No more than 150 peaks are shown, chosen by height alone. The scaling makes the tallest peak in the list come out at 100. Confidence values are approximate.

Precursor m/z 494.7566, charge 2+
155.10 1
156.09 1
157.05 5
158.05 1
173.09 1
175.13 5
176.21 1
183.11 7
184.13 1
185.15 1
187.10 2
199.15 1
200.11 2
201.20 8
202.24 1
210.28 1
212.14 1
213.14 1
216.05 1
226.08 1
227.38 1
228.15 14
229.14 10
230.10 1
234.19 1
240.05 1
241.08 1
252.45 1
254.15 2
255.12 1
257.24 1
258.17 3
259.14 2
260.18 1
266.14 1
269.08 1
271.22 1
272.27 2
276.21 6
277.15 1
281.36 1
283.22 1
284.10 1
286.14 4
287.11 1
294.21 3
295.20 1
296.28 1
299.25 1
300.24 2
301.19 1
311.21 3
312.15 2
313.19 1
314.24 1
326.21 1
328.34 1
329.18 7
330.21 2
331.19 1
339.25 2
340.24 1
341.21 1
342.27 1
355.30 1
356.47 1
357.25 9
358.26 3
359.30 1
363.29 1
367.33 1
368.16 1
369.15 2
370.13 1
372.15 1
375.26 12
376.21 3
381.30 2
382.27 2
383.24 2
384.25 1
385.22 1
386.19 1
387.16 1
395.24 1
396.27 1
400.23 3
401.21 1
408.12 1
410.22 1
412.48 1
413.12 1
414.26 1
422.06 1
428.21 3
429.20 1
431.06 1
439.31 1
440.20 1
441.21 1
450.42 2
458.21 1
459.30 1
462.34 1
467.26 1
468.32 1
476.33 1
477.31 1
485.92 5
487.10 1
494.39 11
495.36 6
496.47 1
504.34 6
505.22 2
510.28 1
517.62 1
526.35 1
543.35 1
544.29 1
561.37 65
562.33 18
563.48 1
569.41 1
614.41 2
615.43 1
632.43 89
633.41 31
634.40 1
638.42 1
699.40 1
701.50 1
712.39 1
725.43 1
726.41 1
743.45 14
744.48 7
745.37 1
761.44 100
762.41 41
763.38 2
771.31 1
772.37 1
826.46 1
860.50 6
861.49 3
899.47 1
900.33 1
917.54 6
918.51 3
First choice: AGVEAGEVTR, confident
Formula: C40H69N13O16; Calculated monoisotopic mass: 987.4985 Da; Share of listed intensity explained: 74%; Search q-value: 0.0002
Assignments:
m/z 175.13: y1
m/z 276.21: y2
m/z 375.26: y3
m/z 504.34: y4
m/z 561.37: y5
m/z 632.43: y6
m/z 761.44: y7
m/z 860.50: y8
m/z 917.54: y9
m/z 228.15: b3
m/z 357.25: b4
m/z 428.21: b5
m/z 258.17: y2-H2O
m/z 743.45: y7-H2O
m/z 339.25: b4-H2O
m/z 200.11: a3
m/z 329.18: a4
m/z 400.23: a5
m/z 485.92: precursor-H2O++
m/z 376.21: y3 M+1
m/z 429.20: b5 M+1
m/z 505.22: y4 M+1
m/z 562.33: y5 M+1
m/z 633.41: y6 M+1
m/z 762.41: y7 M+1
m/z 861.49: y8 M+1
m/z 918.51: y9 M+1

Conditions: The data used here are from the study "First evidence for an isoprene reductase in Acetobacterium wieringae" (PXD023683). Experimental condition: organism: enrichment culture (Acetobacterium wieringae and Comamonas sp.); material: cells; medium: H2/bicarbonate minimal medium; treatment: no isoprene; time: 10 days. Protease for the digest: trypsin. The fragmentation method was HCD, and the measurements were made on Orbitrap Fusion Lumos. Fragments were measured at unit resolution, so match them within 0.5 m/z.